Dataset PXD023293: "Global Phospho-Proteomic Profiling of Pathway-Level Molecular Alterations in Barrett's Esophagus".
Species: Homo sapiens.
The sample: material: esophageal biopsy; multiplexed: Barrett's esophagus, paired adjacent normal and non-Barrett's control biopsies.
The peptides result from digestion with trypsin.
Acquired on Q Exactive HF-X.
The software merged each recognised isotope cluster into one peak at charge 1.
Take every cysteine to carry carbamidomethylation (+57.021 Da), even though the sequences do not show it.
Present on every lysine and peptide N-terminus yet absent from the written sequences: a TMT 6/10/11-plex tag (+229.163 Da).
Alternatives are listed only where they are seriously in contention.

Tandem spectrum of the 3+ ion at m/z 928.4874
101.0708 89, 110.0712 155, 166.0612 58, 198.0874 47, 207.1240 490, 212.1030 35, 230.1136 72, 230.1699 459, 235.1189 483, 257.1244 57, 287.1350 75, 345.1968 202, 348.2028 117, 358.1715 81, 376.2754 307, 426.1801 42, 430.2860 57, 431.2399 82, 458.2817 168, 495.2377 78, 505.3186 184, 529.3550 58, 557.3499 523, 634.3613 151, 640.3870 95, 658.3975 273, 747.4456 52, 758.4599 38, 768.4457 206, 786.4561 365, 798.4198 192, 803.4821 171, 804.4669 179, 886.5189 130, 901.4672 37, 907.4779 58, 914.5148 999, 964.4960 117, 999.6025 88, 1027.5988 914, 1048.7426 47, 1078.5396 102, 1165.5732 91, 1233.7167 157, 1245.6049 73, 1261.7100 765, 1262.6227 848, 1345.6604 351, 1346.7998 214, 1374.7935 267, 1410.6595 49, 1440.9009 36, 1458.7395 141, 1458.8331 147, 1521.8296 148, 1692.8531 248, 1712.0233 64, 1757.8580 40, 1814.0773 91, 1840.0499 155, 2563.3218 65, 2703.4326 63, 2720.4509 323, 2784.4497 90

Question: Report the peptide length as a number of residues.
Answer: 20 amino acid residues.

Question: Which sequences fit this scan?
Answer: DLVTQQLPHLM[Oxidation]PSNCGLEEK (confidence 99%)

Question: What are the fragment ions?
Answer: y(1) (376.28) | y(2) (505.32) | y(3) (634.36) | y(4) (747.45) | y(5) (804.47) | y(6) (964.50) | y(7) (1078.54) | y(8) (1165.57) | y(9) (1262.62) | b(1) (345.20) | b(2) (458.28) | b(3) (557.35) | b(4) (658.40) | b(5) (786.46) | b(6) (914.51) | b(7) (1027.60) | b(9) (1261.71) | b(10) (1374.79) | b(11) (1521.83) | y(9)-NH3 (1245.60) | y(10)-CH4SO (1345.66) | y(11)-CH4SO (1458.74) | y(13)-CH4SO (1692.85) | b(4)-H2O (640.39) | b(5)-H2O (768.45) | a(2) (430.29) | a(3) (529.36) | a(5) (758.46) | a(6) (886.52) | a(7) (999.60) | a(9) (1233.72) | a(10) (1346.80) | internal-PH-CO (207.12) | internal-TQ-H2O (212.10) | internal-TQ (230.11) | internal-PH (235.12) | internal-QQ (257.12) | internal-LPH (348.20) | internal-TQQ (358.17) | internal-PHLM[Oxidation] (495.24) | imm Q (101.07) | imm H (110.07) | tag ion (230.17)

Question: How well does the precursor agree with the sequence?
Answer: Since the calculated m/z is 928.4873, the error works out to +0.2 ppm.

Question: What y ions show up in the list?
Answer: y1, y2, y3, y4, y5, y6, y7, y8 and y9.

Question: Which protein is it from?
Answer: Protein S100-A14 (S100A14, Q9HCY8), residues 48 to 67.

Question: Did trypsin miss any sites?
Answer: Zero missed sites.